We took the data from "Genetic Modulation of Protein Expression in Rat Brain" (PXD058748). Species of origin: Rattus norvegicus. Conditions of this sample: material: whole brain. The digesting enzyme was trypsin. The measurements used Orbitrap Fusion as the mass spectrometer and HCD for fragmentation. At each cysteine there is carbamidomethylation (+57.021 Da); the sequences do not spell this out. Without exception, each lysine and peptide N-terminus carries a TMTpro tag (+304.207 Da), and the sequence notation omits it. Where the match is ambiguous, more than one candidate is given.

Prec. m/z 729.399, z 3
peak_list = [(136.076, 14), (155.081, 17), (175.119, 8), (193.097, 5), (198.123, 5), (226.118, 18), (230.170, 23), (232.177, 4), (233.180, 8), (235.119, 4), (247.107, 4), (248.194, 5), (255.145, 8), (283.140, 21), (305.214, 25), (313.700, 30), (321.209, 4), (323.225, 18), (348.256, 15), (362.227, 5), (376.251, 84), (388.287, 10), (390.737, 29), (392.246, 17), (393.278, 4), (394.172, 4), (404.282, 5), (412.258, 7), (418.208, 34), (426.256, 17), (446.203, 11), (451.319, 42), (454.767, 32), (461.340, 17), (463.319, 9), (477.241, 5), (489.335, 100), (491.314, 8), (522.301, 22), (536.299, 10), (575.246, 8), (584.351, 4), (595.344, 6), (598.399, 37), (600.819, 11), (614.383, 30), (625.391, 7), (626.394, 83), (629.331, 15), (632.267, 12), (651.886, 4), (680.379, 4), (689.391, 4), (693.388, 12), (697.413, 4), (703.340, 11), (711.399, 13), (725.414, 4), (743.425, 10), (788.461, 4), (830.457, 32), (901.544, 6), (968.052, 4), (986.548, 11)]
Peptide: AIHPGAGYEGVSEYK 0.90
Chemical formula: C87[13C]14H154N20[15N]4O29; Cleavages seen: 14 of 14; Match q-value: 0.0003; Precursor neutral mass: 2185.175 Da
Identified fragments:
* 136.08 = Imm-Y
* 155.08 = internal PG
* 226.12 = internal PGA
* 235.12 = internal HP
* 283.14 = internal PGAG
* 305.21 = tag ion
* 313.70 = b3++
* 348.26 = a1
* 362.23 = b4++
* 376.25 = b1
* 390.74 = b5++
* 426.26 = b6++
* 446.20 = internal PGAGY
* 451.32 = y1
* 454.77 = b7++
* 461.34 = a2
* 489.34 = b2
* 536.30 = b8++
* 575.25 = internal PGAGYE
* 598.40 = a3
* 600.82 = b9++
* 614.38 = y2
* 626.39 = b3
* 629.33 = b10++
* 725.41 = y3-H2O
* 743.43 = y3
* 830.46 = y4
* 986.55 = y6